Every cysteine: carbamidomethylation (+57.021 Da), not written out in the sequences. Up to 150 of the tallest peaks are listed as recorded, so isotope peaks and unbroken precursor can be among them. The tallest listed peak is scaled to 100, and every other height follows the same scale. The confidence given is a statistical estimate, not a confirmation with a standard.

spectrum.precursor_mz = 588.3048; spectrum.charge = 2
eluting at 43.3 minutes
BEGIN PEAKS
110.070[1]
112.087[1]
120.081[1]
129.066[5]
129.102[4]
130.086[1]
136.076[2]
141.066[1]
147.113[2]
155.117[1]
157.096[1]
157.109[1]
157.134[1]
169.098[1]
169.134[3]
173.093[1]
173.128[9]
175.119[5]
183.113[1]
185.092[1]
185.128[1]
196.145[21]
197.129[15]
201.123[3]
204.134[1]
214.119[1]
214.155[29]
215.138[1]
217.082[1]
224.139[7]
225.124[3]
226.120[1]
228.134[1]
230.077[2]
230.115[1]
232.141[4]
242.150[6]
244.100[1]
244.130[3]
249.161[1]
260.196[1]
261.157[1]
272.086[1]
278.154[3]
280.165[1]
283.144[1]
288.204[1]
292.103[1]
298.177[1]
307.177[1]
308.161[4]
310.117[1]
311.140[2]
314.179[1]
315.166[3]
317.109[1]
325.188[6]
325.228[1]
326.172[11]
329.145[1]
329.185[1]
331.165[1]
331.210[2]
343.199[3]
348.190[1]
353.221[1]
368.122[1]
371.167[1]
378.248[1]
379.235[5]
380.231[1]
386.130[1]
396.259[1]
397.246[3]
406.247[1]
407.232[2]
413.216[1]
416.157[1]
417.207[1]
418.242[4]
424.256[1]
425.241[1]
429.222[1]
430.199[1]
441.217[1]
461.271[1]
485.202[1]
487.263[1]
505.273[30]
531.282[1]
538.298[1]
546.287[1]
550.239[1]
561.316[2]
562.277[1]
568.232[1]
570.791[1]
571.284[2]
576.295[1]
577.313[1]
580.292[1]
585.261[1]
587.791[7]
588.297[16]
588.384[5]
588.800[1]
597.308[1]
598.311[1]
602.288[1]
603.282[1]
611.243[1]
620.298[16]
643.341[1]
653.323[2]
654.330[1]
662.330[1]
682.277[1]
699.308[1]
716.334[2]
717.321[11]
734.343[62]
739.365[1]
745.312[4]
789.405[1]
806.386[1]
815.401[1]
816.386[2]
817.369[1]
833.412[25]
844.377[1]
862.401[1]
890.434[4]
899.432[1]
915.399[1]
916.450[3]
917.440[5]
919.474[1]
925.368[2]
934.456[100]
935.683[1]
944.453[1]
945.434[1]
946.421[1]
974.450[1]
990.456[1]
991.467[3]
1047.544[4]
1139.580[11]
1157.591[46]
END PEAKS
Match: QITVNDSSVGR
Certainty: almost certain, 99%
Modifications: none
Elemental formula: C47H82N16O19
Mass error: +0.7 ppm
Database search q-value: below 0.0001
Measured neutral mass: 1174.595 Da
Order not shown by the fragments: none
Assigned peaks:
112.09: imm. R-NH3
129.10: internal VG-CO
157.10: internal VG
157.11: y1-H2O
173.13: internal TV-CO
175.12: y1
183.11: internal TV-H2O
197.13: internal IT-H2O
201.12: internal TV
214.12: internal VN
214.16: a2
215.14: internal IT
224.14: b2-H2O
225.12: b2-NH3
226.12: internal SVG-H2O
230.08: internal ND
232.14: y2
242.15: b2
244.13: internal SVG
314.18: y3-NH3
315.17: internal TVN
317.11: internal NDS
325.19: b3-H2O
326.17: b3-NH3
329.15: internal VND
331.21: y3
343.20: b3
417.21: y8++
418.24: y4
424.26: b4-H2O
425.24: b4-NH3
487.26: y5-H2O
505.27: y5
538.30: b5-H2O
602.29: y6-H2O
620.30: y6
653.32: b6-H2O
654.33: b6-H2O 13C
716.33: y7-H2O
717.32: y7-NH3
734.34: y7
815.40: y8-H2O
816.39: y8-NH3
833.41: y8
916.45: y9-H2O
917.44: y9-NH3
934.46: y9
1047.54: y10

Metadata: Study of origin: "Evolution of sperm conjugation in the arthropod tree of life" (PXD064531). Experimental condition: organism: Cuerna striata; material: spermatostyles (pooled from several males); extract: SDS-PAGE gel slice, in-gel tryptic digest; fraction: gel slice 2. The protein sample was treated with trypsin for digestion. Mass spectrometer: Orbitrap Fusion Lumos.